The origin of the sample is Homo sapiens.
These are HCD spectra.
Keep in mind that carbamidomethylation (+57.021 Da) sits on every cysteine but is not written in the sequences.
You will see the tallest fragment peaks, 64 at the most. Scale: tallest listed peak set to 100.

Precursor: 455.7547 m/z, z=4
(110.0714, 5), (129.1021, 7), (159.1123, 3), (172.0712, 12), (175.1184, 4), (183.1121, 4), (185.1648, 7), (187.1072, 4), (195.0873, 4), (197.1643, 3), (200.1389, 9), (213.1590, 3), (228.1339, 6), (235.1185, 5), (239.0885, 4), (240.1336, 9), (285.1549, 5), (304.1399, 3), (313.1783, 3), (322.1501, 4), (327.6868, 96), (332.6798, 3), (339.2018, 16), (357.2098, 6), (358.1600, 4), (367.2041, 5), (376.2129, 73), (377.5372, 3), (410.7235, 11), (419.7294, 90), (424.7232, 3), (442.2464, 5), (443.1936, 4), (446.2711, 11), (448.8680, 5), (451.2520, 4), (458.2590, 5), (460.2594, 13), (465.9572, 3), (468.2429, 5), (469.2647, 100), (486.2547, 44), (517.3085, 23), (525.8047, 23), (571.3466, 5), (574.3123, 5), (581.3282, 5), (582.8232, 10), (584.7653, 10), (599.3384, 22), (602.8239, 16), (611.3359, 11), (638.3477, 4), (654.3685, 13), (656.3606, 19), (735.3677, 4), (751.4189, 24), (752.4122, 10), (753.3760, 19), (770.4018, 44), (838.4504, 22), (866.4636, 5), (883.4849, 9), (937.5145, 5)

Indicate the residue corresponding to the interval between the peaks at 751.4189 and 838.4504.
Delta = 87.0315; match: serine (S) (residue mass 87.0320).

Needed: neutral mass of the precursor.
The expression (m/z − 1.00728) × 4 evaluates to 1818.990 Da.

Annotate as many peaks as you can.
  175.1184 y1 +R
  446.2711 y4 +TGI
  517.3085 y5 +A
  654.3685 y6 +H
  327.6868 y6++
  751.4189 y7 +P
  376.2129 y7++
  838.4504 y8 +S
  419.7294 y8++
  937.5145 y9 +V
  469.2647 y9++
  313.1783 y9+++
  525.8047 y10++ +L
  582.8232 y11++ +N
  611.3359 y12++ +G
  357.2098 b3 +KID
  486.2547 b4 +E
  599.3384 b5 +L
  656.3606 b6 +G
  770.4018 b7 +N
  883.4849 b8 +L
  442.2464 b8++
  367.2041 y7-H2O++
  410.7235 y8-H2O++
  460.2594 y9-H2O++
  574.3123 y11-NH3++
  602.8239 y12-NH3++
  339.2018 b3-H2O
  468.2429 b4-H2O
  235.1185 b4-NH3++
  581.3282 b5-H2O
  638.3477 b6-H2O
  753.3760 b7-NH3
  866.4636 b8-NH3
  458.2590 a4
  571.3466 a5
  451.2520 precursor-H2O++++
  159.1123 internal-VS-CO
  172.0712 internal-GN
  185.1648 internal-LV-CO
  187.1072 internal-VS
  200.1389 internal-NL-CO
  213.1590 internal-LV
  228.1339 internal-NL
  285.1549 internal-LGN
  304.1399 internal-SPH-H2O
  322.1501 internal-SPH
  358.1600 internal-IDE
  110.0714 H immonium

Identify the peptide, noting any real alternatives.
KIDELGNLVSPHATGIR
Match confidence: 0.99
Competing matches: nothing close

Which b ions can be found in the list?
b3, b4, b5, b6, b7 and b8.

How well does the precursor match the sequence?
A theoretical m/z of 455.7561 puts the error at -3.0 ppm.

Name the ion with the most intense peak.
The peak at m/z 469.2647 belongs to y9++, i.e. the last 9 residues (VSPHATGIR), charge 2+.